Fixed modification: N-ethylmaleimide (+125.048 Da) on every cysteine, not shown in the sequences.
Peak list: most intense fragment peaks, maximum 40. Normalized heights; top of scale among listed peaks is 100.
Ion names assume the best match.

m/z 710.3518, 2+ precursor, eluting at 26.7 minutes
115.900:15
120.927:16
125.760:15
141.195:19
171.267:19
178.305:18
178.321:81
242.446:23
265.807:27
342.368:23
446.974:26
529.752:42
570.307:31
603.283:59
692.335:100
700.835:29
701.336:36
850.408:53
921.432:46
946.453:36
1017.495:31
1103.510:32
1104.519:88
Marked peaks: y12++ at 529.75, b5 at 570.31, y13++ at 603.28, y8 at 692.34, precursor-H2O++ at 701.34, y10 at 850.41, y11 at 921.43
Peptide: TLFHASAGSGAGTSR
Confidence in the match: high, 90%
Close rivals: none close
PTMs: none | Elemental formula: C59H94N20O21 | Cleavages seen: 5 of 14 | Neutral mass: 1418.689 Da | Residues whose order the peaks leave open: T1-L2, S6-A7, G8-R15

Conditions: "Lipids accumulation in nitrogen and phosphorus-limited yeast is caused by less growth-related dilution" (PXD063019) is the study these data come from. Species listed for the study: Yarrowia lipolytica and Rhodotorula toruloides. Proteolysis: trypsin. The experiment used HCD for fragmentation.